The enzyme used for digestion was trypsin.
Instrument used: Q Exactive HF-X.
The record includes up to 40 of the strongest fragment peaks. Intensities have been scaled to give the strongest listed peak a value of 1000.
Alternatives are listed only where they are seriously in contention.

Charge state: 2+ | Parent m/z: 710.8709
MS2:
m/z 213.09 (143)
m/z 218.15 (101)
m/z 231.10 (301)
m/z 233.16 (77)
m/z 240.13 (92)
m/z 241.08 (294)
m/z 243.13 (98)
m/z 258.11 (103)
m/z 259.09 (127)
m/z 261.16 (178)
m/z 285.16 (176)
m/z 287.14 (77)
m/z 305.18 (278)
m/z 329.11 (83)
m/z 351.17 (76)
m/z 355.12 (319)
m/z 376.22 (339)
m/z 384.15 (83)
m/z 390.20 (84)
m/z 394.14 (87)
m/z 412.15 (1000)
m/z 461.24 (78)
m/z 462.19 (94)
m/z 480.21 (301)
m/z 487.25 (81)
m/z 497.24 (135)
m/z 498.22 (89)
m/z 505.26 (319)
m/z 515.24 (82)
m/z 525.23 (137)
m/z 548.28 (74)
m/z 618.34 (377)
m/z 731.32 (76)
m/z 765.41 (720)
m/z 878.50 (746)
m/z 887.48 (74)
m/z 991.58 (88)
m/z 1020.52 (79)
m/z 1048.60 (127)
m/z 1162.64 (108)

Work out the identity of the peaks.
218.15: y2; 231.10: a2; 241.08: b2-H2O; 259.09: b2; 261.16: internal-LF; 305.18: y3; 355.12: b3-H2O; 376.22: y4; 390.20: internal-FLE; 412.15: b4-H2O; 461.24: internal-FLEA; 487.25: y5-H2O; 505.26: y5; 525.23: b5-H2O; 618.34: y6; 765.41: y7; 878.50: y8; 991.58: y9; 1048.60: y10; 1162.64: y11

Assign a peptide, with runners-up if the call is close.
EENGLLFLEASAK
Confidence: 0.99
Other contenders: none

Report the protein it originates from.
Ras-related protein Rab-14 (Rab14, P61107), residues 144 to 156.

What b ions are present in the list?
b2.

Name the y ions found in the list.
y2, y3, y4, y5, y6, y7, y8, y9, y10 and y11.